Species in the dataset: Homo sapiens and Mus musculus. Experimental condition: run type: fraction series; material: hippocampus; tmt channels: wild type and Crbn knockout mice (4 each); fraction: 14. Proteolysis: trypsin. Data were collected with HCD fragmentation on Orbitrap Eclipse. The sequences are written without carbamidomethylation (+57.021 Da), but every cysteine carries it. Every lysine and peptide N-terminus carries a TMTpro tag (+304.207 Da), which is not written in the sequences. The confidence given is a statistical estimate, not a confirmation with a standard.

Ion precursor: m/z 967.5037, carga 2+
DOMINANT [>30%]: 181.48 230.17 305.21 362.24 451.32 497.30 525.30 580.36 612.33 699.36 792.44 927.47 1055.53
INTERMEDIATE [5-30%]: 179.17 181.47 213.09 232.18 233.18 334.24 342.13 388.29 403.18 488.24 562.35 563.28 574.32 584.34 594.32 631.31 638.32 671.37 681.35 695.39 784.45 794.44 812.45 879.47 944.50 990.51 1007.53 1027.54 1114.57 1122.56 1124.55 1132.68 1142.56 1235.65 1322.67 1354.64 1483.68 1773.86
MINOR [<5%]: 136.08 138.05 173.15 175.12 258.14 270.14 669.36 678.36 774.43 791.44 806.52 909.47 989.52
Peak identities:
136.08 Y immonium
213.09 PD internal
305.21 cleaved tag
334.24 a1
342.13 PDE internal
362.24 b1
403.18 SSLD internal
451.32 y1
497.30 a2
525.30 b2
562.35 y2-H2O
580.36 y2
584.34 a3
594.32 b3-H2O
612.33 b3
671.37 a4
678.36 y3-NH3
681.35 b4-H2O
695.39 y3
699.36 b4
774.43 y4-H2O
784.45 a5
792.44 y4
794.44 b5-H2O
812.45 b5
879.47 y5
909.47 b6-H2O
927.47 b6
989.52 y6-H2O
990.51 y6-NH3
1007.53 y6
1027.54 a7
1055.53 b7
1114.57 a8
1122.56 y7
1124.55 b8-H2O
1142.56 b8
1235.65 y8
1322.67 y9
1354.64 b10
1483.68 b11
First choice: GYSSLDQSPDEK
Confidence: near certain, 99%
Formula: C71[13C]14H134N16[15N]4O30; Precursor error: +0.1 ppm; Backbone bonds with an ion: 11 of 11; Measured neutral mass: 1932.993 Da; Order taken from the database: none